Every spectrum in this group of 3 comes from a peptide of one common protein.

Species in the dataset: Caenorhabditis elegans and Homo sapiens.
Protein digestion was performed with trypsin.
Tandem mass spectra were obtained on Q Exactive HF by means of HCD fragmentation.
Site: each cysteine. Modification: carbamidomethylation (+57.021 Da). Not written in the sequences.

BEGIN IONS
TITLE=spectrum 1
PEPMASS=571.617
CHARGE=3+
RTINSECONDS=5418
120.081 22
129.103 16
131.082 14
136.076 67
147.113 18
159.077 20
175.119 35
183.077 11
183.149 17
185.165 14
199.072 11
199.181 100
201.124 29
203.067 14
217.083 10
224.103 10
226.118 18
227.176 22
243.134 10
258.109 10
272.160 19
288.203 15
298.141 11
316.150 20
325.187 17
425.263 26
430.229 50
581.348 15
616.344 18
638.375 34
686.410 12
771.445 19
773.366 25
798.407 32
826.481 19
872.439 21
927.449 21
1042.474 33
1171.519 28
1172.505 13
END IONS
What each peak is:
| m/z | ion |
|---|---|
| 175.119 | y1 +R |
| 288.203 | y2 +I |
| 425.263 | y3 +H |
| 581.348 | y5 +GV |
| 638.375 | y6 +G |
| 798.407 | y7 +C |
| 927.449 | y8 +E |
| 1042.474 | y9 +D |
| 1171.519 | y10 +E |
| 227.176 | b2 +LI |
| 199.181 | a2 |
| 298.141 | int ISD-H2O |
| 316.150 | int ISD |
Leading candidate: LISDIEDECGGVHIR
Reliability: confident, 99%

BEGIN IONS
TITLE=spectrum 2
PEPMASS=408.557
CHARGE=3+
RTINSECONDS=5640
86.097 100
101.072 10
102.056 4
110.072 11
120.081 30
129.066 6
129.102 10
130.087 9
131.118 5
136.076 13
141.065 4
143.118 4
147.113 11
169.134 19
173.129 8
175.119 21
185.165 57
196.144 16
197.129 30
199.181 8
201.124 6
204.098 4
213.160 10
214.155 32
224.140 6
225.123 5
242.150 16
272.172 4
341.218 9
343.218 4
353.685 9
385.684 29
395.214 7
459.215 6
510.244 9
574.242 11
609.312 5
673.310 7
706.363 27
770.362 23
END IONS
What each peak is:
| m/z | ion |
|---|---|
| 175.119 | y1 +R |
| 459.215 | y3 +M[Oxidation]H |
| 574.242 | y4 +D |
| 673.310 | y5 +V |
| 770.362 | y6 +P |
| 385.684 | y6(2+) |
| 213.160 | b2 +VI |
| 341.218 | b3 +Q |
| 395.214 | y3-CH4SO |
| 510.244 | y4-CH4SO |
| 609.312 | y5-CH4SO |
| 706.363 | y6-CH4SO |
| 353.685 | y6-CH4SO(2+) |
| 185.165 | a2 |
| 169.134 | int PV-CO |
| 197.129 | int PV |
| 214.155 | int IQ-CO |
| 242.150 | int IQ |
| 86.097 | imm(L/I) |
| 101.072 | imm(Q) |
| 110.072 | imm(H) |
Leading candidate: VIQLPVDM[Oxidation]HR
Reliability: confident, 99%

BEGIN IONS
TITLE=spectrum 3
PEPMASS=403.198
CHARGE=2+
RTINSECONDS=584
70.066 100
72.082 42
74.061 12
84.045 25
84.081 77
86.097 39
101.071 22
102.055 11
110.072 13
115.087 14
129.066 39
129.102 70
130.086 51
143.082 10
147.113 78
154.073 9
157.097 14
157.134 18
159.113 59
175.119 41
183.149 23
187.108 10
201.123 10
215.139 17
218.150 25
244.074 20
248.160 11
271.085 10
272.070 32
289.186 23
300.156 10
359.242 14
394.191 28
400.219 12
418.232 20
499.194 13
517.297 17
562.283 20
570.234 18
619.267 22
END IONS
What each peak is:
| m/z | ion |
|---|---|
| 147.113 | y1 +K |
| 218.150 | y2 +A |
| 289.186 | y3 +A |
| 418.232 | y4 +E |
| 517.297 | y5 +V |
| 129.102 | y1-H2O |
| 130.086 | y1-NH3 |
| 201.123 | y2-NH3 |
| 400.219 | y4-H2O |
| 271.085 | b2-H2O |
| 272.070 | b2-NH3 |
| 499.194 | b4-H2O |
| 570.234 | b5-H2O |
| 101.071 | a1 |
| 394.191 | precursor-H2O(2+) |
| 300.156 | int VEA |
| 72.082 | imm(V) |
| 84.045 | imm(E-H2O) |
| 84.081 | imm(K-NH3) |
| 102.055 | imm(E) |
Leading candidate: QCVEAAK
Reliability: confident, 99%

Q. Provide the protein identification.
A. K Homology domain-containing protein (vgln-1, Q17832, Caenorhabditis elegans).

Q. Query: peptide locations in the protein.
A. LISDIEDECGGVHIR (658-672), QCVEAAK (837-843), VIQLPVDMHR (931-940).

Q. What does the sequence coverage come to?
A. That is 32 of 1220 residues, so 3%.